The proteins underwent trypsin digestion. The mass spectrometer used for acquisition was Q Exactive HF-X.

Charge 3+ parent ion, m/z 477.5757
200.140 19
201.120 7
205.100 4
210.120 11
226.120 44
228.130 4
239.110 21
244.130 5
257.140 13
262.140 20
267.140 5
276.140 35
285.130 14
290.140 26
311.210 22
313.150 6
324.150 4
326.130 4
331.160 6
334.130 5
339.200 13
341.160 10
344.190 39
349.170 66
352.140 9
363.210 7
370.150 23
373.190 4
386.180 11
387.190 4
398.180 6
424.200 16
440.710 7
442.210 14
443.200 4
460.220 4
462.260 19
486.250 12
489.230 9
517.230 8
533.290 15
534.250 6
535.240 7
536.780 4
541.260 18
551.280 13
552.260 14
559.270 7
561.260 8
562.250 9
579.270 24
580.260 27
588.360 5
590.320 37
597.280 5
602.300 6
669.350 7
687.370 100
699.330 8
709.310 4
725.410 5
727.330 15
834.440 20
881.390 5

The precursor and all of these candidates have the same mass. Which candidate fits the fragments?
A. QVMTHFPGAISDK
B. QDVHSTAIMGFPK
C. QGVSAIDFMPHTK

Candidate A, QVMTHFPGAISDK.

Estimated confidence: 0.99
What each peak is:
687.370: y(7)
349.170: y(3)
226.120: internal PGA
344.190: y(7) 2+
590.320: y(6)
580.260: b(5)-NH3
290.140: b(5)-H2O 2+
579.270: b(5)-H2O
834.440: y(8)
262.140: y(2)
200.140: a(2)
462.260: y(4)
541.260: internal PGAISD
533.290: y(5)
727.330: b(6)-NH3
442.210: b(4)-H2O
486.250: y(9) 2+
386.180: internal THF
210.120: b(2)-H2O
341.160: b(3)-H2O
669.350: y(7)-H2O
440.710: b(8)-H2O 2+
331.160: y(3)-H2O
602.300: y(11) 2+
244.130: y(2)-H2O
881.390: b(8)-NH3
597.280: b(5)
443.200: b(4)-NH3
536.780: y(10) 2+
387.190: internal AISD
228.130: b(2)
373.190: internal FPGA
460.220: b(4)